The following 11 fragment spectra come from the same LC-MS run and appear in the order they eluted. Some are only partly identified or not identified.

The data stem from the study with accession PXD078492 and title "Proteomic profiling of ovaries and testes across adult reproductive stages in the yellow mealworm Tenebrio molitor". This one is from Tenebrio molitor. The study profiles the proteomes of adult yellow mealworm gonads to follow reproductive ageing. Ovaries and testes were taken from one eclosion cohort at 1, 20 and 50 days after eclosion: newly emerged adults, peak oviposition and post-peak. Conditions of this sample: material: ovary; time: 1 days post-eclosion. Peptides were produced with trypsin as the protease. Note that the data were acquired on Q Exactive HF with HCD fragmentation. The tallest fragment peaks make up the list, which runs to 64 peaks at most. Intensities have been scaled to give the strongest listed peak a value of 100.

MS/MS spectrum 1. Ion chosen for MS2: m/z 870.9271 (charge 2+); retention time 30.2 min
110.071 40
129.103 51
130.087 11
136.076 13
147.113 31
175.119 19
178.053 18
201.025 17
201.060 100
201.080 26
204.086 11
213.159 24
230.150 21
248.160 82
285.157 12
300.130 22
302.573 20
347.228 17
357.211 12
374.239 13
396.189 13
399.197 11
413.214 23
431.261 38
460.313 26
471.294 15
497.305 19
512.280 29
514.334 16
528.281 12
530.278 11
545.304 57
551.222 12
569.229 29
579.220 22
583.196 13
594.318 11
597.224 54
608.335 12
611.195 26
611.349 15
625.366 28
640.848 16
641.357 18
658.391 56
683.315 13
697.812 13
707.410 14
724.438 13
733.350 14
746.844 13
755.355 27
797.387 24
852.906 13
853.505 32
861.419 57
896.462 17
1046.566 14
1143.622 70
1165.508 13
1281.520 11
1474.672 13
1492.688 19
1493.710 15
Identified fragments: 147.11: y(1) +K; 248.16: y(2) +T; 347.23: y(3) +V; 460.31: y(4) +L; 1046.57: y(9); 1143.62: y(10) +P; 640.85: y(11) 2+ +H; 597.22: b(5); 1165.51: b(10); 1492.69: b(13) +DLV; 746.84: b(13) 2+; 129.10: y(1)-H2O; 130.09: y(1)-NH3; 230.15: y(2)-H2O; 579.22: b(5)-H2O; 1474.67: b(13)-H2O; 569.23: a(5); 861.42: p-H2O 2+; 357.21: internal EKV; 110.07: immonium H
Call: ENSEHPEKVDDLVTK isolated at M+1
ID confidence: 99%
Competing matches: none
PTMs: none | Formula: C73H118N20O29 | Precursor neutral mass: 1739.840 Da (M+1 peak) | Residues whose order the peaks leave open: E1-E4, E7-D10

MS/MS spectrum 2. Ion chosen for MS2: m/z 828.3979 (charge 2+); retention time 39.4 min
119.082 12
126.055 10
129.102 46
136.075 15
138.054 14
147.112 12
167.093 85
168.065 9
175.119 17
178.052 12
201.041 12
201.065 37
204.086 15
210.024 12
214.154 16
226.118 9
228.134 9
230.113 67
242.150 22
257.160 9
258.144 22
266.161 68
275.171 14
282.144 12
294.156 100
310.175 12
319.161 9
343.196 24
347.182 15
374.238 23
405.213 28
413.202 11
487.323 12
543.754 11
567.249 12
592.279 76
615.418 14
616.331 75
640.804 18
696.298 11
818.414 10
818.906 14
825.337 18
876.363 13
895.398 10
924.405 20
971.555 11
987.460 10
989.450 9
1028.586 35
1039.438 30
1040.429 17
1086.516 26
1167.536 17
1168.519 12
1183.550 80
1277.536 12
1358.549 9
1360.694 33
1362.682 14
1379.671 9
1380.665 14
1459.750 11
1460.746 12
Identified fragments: 175.12: y(1) +R; 876.36: y(7); 989.45: y(8) +I; 543.75: y(9) 2+ +P; 1183.55: y(10) +P; 592.28: y(10) 2+; 230.11: b(2) +TQ; 343.20: b(3) +L
Call: TQLEPPISSTHC[Carbamidomethyl]ER isolated at M+1
ID confidence: 99%
Competing matches: none
PTMs: carbamidomethylation on C12 | Formula: C68H111N21O25S | Precursor neutral mass: 1654.781 Da (M+1 peak) | Residues whose order the peaks leave open: T1-Q2, S8-E13

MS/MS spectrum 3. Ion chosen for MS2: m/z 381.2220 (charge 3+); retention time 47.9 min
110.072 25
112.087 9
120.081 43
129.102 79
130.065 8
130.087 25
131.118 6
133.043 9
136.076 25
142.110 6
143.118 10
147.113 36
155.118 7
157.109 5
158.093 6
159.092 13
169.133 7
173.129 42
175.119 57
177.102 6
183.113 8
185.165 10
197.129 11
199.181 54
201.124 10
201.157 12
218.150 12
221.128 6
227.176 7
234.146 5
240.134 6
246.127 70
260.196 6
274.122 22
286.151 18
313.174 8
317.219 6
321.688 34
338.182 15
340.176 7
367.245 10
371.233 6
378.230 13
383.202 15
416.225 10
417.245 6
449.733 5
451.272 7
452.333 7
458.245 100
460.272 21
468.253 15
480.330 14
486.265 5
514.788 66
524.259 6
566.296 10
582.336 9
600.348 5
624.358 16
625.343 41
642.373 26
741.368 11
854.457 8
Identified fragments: 175.12: y(1) +R; 642.37: y(5); 321.69: y(5) 2+; 378.23: y(6) 2+ +I; 458.25: y(7) 2+ +C[Carbamidomethyl]; 514.79: y(8) 2+ +I; 227.18: b(2) +II; 157.11: y(1)-H2O; 158.09: y(1)-NH3; 624.36: y(5)-H2O; 625.34: y(5)-NH3; 313.17: y(5)-NH3 2+; 449.73: y(7)-NH3 2+; 199.18: a(2); 468.25: internal PVRD; 112.09: immonium R-NH3; 133.04: immonium C(cam)
Call: IIC[Carbamidomethyl]IPVRDR
ID confidence: 90%
Competing matches: none
PTMs: carbamidomethylation on C3 | Formula: C49H88N16O13S | Precursor neutral mass: 1140.644 Da | Residues whose order the peaks leave open: P5-D8

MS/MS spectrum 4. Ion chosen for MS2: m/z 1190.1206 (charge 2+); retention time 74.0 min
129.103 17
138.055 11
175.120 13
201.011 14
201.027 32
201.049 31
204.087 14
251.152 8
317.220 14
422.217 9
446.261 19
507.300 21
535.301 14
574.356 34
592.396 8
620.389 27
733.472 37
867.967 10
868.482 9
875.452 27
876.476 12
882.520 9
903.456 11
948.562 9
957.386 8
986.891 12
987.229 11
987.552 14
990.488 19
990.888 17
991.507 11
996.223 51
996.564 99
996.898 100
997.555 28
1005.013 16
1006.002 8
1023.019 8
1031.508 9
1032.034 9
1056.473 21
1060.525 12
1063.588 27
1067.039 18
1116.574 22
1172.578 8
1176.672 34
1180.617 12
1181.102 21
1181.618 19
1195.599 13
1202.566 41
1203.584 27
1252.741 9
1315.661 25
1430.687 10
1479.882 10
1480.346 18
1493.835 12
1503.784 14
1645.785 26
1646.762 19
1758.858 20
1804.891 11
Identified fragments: 317.22: y(3) +AVK; 446.26: y(4) +E; 574.36: y(5) +K; 875.45: y(7) +WD; 990.49: y(8) +D; 1202.57: y(10) +PD; 1315.66: y(11) +L; 1430.69: y(12) +D; 1645.79: y(14) +SQ; 1758.86: y(15) +L; 1005.01: y(17) 2+ +HL; 507.30: b(4); 620.39: b(5) +L; 733.47: b(6) +L; 948.56: b(8) +SQ; 1063.59: b(9) +D; 1176.67: b(10) +L; 1503.78: b(13) +PDD; 1804.89: b(15) +WD; 1031.51: b(17) 2+ +KE; 1067.04: b(18) 2+ +A; 1116.57: b(19) 2+ +V; 129.10: y(1)-H2O; 1060.53: y(18)-NH3 2+; 1023.02: b(17)-NH3 2+; 592.40: a(5); 1180.62: p-H2O 2+; 1181.10: p-NH3 2+; 251.15: internal HL
Call: LKQHLLSQDLPDDWDKEAVK isolated at M+1
ID confidence: 99%
Competing matches: none
PTMs: none | Formula: C106H168N28O34 | Precursor neutral mass: 2378.227 Da (M+1 peak) | Residues whose order the peaks leave open: L1-Q3, S7-Q8, P11-D12, W14-D15

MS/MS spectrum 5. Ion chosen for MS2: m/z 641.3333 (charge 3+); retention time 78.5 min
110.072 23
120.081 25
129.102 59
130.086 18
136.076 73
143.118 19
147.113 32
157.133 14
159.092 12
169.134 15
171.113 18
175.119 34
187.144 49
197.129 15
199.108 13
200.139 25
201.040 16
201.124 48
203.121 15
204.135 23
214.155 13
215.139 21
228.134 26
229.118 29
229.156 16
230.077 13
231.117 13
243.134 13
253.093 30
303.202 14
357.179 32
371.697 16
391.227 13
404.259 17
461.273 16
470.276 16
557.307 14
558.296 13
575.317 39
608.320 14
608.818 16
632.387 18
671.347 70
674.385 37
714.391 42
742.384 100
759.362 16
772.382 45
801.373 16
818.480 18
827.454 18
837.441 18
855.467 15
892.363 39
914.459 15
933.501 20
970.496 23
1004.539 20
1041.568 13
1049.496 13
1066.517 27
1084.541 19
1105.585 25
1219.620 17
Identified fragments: 147.11: y(1) +K; 204.14: y(2) +G; 303.20: y(3) +V; 461.27: y(5) +GT; 575.32: y(6) +N; 674.39: y(7) +V; 837.44: y(8) +Y; 1066.52: y(10) +DN; 470.28: b(4); 557.31: b(5) +S; 671.35: b(6) +N; 742.38: b(7) +A; 371.70: b(7) 2+; 855.47: b(8) +I; 970.50: b(9) +D; 1084.54: b(10) +N; 129.10: y(1)-H2O; 130.09: y(1)-NH3; 1049.50: y(10)-NH3; 714.39: a(7); 136.08: immonium Y
Call: RAEISNAIDNYVNGTVGK isolated at M+1
ID confidence: 99%
Competing matches: none
PTMs: none | Formula: C81H133N25O29 | Precursor neutral mass: 1920.978 Da (M+1 peak) | Residues whose order the peaks leave open: R1-I4, G14-T15

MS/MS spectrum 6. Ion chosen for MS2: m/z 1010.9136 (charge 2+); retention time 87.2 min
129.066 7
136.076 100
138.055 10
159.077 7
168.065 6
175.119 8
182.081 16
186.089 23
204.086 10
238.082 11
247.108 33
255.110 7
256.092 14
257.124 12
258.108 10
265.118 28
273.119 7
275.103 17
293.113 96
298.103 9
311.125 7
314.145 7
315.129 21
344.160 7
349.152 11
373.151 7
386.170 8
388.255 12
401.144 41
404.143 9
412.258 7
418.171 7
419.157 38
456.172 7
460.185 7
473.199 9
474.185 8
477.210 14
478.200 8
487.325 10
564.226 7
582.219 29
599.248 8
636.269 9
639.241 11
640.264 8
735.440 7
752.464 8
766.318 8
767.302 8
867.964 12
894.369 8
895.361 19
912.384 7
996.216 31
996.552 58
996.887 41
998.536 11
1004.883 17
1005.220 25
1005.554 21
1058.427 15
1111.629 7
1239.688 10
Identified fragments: 182.08: y(1) +Y; 311.13: y(2) +E; 474.19: y(3) +Y; 186.09: b(1) +[Carbamidomethyl]-Q; 273.12: b(2) +S; 599.25: b(4) +YY; 912.38: b(7) +GQQ; 293.11: y(2)-H2O; 456.17: y(3)-H2O; 255.11: b(2)-H2O; 256.09: b(2)-NH3; 418.17: b(3)-H2O; 419.16: b(3)-NH3; 582.22: b(4)-NH3; 639.24: b(5)-NH3; 766.32: b(6)-H2O; 767.30: b(6)-NH3; 894.37: b(7)-H2O; 895.36: b(7)-NH3; 1058.43: b(8)-NH3; 129.07: internal AG; 159.08: internal SA; 257.12: internal QQ; 258.11: internal QE; 314.15: internal GQQ; 315.13: internal GQE; 349.15: internal YGQ; 386.17: internal AGQE; 477.21: internal YGQQ; 136.08: immonium Y
Call: [Carbamidomethyl]-QSYYGQQYSAGQEYEY
ID confidence: 35%
Competing matches: something else (confidence 65%)
Precursor neutral mass: 2019.813 Da

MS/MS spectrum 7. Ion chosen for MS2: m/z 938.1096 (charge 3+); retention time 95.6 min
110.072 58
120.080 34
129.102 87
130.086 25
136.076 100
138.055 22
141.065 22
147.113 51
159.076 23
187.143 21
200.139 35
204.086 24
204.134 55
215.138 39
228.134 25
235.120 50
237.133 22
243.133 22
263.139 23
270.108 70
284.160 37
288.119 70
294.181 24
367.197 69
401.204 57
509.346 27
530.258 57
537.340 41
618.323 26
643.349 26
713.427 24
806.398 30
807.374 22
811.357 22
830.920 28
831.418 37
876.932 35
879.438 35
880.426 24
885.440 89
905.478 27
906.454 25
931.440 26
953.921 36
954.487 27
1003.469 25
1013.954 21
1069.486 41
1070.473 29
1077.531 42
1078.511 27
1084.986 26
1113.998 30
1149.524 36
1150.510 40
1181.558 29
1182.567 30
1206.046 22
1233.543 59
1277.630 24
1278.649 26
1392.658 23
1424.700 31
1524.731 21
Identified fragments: 147.11: y(1) +K; 204.13: y(2) +G; 367.20: y(3) +Y; 530.26: y(4) +Y; 643.35: y(5) +L; 806.40: y(6) +Y; 905.48: y(7) +V; 1077.53: y(9) +GD; 1277.63: y(11) +SL; 1392.66: y(12) +D; 1013.95: y(18) 2+; 1114.00: y(20) 2+ +AE; 1149.52: y(21) 2+ +A; 1206.05: y(22) 2+ +L; 159.08: b(2) +AS; 288.12: b(3) +E; 401.20: b(4) +L; 1181.56: b(12); 811.36: b(16) 2+; 953.92: b(19) 2+ +LGD; 1003.47: b(20) 2+ +V; 1084.99: b(21) 2+ +Y; 129.10: y(1)-H2O; 130.09: y(1)-NH3; 807.37: y(14)-NH3 2+; 1069.49: y(19)-H2O 2+; 141.07: b(2)-H2O; 270.11: b(3)-H2O; 215.14: internal EL-CO; 243.13: internal EL; 263.14: internal VY; 110.07: immonium H; 136.08: immonium Y; 1182.57: b(12) isotope
Call: ASELLAAEHGSDTHDSLGDVYLYYGK isolated at M+1
ID confidence: 99%
Competing matches: none
PTMs: none | Formula: C124H183N31O44 | Precursor neutral mass: 2811.307 Da (M+1 peak) | Residues whose order the peaks leave open: A1-S2, A7-E8, H9-D12, T13-H14, G18-D19

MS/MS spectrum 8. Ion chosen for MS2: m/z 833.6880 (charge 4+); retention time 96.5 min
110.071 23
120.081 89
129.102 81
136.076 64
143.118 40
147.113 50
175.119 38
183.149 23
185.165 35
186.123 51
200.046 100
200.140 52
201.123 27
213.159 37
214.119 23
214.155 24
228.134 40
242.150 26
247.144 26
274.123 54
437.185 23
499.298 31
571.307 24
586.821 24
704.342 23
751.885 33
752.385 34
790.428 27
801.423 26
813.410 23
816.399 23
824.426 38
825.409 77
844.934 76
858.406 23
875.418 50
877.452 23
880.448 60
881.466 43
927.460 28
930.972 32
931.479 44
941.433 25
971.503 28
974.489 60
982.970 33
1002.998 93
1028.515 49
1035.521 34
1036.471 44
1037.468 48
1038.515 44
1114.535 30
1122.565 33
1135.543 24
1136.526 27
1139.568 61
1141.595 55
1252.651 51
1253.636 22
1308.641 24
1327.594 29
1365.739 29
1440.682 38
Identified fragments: 175.12: y(1) +R; 586.82: y(10) 2+; 751.89: y(13) 2+ +TND; 801.42: y(14) 2+ +V; 844.93: y(15) 2+ +S; 880.45: y(16) 2+ +A; 930.97: y(17) 2+ +T; 974.49: y(18) 2+ +S; 1003.00: y(19) 2+ +G; 1038.52: y(20) 2+ +A; 1253.64: y(24) 2+; 201.12: b(2) +IS; 824.43: b(9); 971.50: b(10) +F; 1141.60: b(12) +LG; 571.31: b(12) 2+; 242.15: internal GLA; 110.07: immonium H; 120.08: immonium F; 752.39: y(13) 2+ isotope; 931.48: y(17) 2+ isotope
Call: ISGASSHAIFLGLAGSTASVTNDDSTVQTRPLR isolated at M+2
ID confidence: 90%
Competing matches: none
PTMs: none | Formula: C141H233N43O50 | Precursor neutral mass: 3330.723 Da (M+2 peak) | Residues whose order the peaks leave open: I1-S2, G3-I9, L11-G12, T21-D23, D24-L32

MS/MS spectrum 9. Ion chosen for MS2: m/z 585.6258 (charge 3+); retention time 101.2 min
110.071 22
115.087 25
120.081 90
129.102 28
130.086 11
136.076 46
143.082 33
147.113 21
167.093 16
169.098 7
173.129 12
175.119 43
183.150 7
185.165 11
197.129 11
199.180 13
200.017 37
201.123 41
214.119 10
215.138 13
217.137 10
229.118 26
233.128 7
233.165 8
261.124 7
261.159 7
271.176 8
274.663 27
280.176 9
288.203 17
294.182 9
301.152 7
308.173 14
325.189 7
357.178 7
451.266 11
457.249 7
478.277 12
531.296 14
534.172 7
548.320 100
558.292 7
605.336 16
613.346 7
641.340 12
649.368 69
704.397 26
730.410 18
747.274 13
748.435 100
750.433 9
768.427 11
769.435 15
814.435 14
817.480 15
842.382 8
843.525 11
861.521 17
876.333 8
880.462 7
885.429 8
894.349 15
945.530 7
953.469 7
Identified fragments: 175.12: y(1) +R; 288.20: y(2) +L; 451.27: y(3) +Y; 548.32: y(4) +P; 274.66: y(4) 2+; 649.37: y(5) +T; 325.19: y(5) 2+; 748.44: y(6) +V; 861.52: y(7) +I; 143.08: b(2) +AA; 214.12: b(3) +A; 301.15: b(4) +S; 747.27: b(8); 894.35: b(9) +F; 271.18: y(2)-NH3; 531.30: y(4)-NH3; 876.33: b(9)-H2O; 115.09: a(2); 173.13: internal VT-CO; 201.12: internal VT; 233.13: internal PY-CO; 233.17: internal FI-CO; 261.12: internal PY; 261.16: internal FI; 120.08: immonium F; 136.08: immonium Y
Call: AAASSEDDFIVTPYLR
ID confidence: 99%
Competing matches: none
PTMs: none | Formula: C78H119N19O27 | Precursor neutral mass: 1753.856 Da | Residues whose order the peaks leave open: S5-D8

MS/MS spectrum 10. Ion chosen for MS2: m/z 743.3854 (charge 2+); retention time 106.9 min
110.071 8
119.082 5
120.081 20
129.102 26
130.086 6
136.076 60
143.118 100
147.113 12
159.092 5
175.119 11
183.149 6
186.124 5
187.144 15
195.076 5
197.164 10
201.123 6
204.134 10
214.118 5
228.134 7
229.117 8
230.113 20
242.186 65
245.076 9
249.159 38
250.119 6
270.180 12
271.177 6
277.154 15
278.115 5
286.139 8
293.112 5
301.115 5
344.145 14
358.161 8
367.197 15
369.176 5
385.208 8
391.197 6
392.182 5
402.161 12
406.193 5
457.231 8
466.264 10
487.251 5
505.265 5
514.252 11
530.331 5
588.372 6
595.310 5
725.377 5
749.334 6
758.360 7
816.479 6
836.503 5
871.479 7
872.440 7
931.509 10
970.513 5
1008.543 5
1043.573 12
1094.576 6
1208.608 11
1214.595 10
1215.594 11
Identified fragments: 147.11: y(1) +K; 588.37: y(5); 816.48: y(7) +EV; 931.51: y(8) +D; 1094.58: y(9) +Y; 1208.61: y(10) +N; 277.15: b(2) +YL; 391.20: b(3) +N; 129.10: y(1)-H2O; 130.09: y(1)-NH3; 242.19: y(2)-H2O; 249.16: a(2); 344.15: internal DEV; 136.08: immonium Y
Call: YLNYDEVTNLLK isolated at M+1
ID confidence: 90%
Competing matches: none
PTMs: none | Formula: C68H105N15O22 | Precursor neutral mass: 1484.756 Da (M+1 peak) | Residues whose order the peaks leave open: Y1-L2, E6-V7, T8-L11

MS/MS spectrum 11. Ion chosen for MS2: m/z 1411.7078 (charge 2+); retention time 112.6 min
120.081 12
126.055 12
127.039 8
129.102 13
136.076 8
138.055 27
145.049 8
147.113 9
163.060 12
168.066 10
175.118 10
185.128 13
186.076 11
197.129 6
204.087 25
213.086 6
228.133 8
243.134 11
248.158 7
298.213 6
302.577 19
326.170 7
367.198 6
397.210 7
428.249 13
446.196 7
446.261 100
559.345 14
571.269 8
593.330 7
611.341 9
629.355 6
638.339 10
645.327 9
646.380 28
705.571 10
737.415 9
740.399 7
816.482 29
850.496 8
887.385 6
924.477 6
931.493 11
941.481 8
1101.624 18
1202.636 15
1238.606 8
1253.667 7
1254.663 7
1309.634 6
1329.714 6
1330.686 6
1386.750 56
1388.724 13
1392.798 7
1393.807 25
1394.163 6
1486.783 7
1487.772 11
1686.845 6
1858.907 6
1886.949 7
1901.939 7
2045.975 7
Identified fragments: 147.11: y(1) +K; 248.16: y(2) +T; 446.26: y(4) +PT; 559.35: y(5) +L; 646.38: y(6) +S; 816.48: y(8) +GL; 931.49: y(9) +D; 1101.62: y(11) +GL; 1386.75: y(14) +PST; 1487.77: y(15) +T; 2045.98: y(21); 185.13: b(2) +IA; 298.21: b(3) +L; 629.36: b(6) +ETT; 129.10: y(1)-H2O; 428.25: y(4)-H2O; 611.34: b(6)-H2O; 243.13: internal LE; 571.27: internal PSTGLD; 120.08: immonium F
Call: IALETTFGGDTNNTPSTGLDGLSLPTTK isolated at M+1
ID confidence: 95%
Competing matches: none
PTMs: none | Formula: C121H197N31O46 | Precursor neutral mass: 2821.401 Da (M+1 peak) | Residues whose order the peaks leave open: I1-A2, E4-T6, G8-N13, P15-T17, G18-L19, G21-L22, P25-T26